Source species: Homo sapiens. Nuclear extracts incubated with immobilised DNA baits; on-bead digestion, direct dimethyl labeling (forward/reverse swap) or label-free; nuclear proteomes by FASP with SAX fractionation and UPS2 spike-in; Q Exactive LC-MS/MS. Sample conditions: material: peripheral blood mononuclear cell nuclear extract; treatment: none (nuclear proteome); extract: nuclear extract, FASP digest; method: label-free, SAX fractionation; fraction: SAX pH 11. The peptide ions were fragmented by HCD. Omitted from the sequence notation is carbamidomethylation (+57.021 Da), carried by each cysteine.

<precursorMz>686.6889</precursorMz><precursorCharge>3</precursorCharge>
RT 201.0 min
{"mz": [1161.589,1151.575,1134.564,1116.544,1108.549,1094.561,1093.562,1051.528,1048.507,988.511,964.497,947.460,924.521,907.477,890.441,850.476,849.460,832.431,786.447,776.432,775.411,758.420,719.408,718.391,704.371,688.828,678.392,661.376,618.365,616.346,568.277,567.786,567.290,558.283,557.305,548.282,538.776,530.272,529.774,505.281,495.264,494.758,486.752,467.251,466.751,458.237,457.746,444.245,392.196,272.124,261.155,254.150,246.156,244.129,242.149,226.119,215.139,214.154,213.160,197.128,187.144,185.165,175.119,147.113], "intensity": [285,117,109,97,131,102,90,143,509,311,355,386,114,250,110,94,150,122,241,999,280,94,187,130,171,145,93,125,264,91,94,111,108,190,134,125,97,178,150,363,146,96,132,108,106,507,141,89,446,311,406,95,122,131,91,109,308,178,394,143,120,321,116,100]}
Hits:
  QIVHSLGGGTGSGMGTLLMNK (almost certain, 99%)
Modified residues: none | Chemical formula: C86H148N26O28S2 | Theoretical neutral mass: 2057.0398 Da | Precursor mass error: +2.5 ppm | Matched intensity: 62% | Protein: Tubulin beta-1 chain (TUBB1, Q9H4B7) | Location: 134-154 | Taxon: Homo sapiens | Neutral mass: 2057.045 Da
Fragment annotation: 147.113 -> y1+, 261.155 -> y2+, 392.196 -> y3+, 505.281 -> y4+, 618.365 -> y5+, 719.408 -> y6+, 776.432 -> y7+, 907.477 -> y8+, 964.497 -> y9+, 1051.528 -> y10+, 1108.549 -> y11+, 242.149 -> b2+, 678.392 -> b6+, 849.460 -> b9+, 1094.561 -> b12+, 1151.575 -> b13+, 244.129 -> y2-NH3+, 758.420 -> y7-H2O+, 890.441 -> y8-NH3+, 947.460 -> y9-NH3+, 548.282 -> b5-NH3+, 718.391 -> b7-NH3+, 775.411 -> b8-NH3+, 832.431 -> b9-NH3+, 466.751 -> b10-H2O++, 495.264 -> b11-H2O++, 538.776 -> b12-H2O++, 1134.564 -> b13-NH3+, 567.290 -> b13-H2O++, 567.786 -> b13-NH3++, 214.154 -> a2+, 185.165 -> int IV-CO, 187.144 -> int TL-CO, 197.128 -> int TL-H2O, 213.160 -> int IV, 215.139 -> int TL, 467.251 -> b10-H2O++ 13C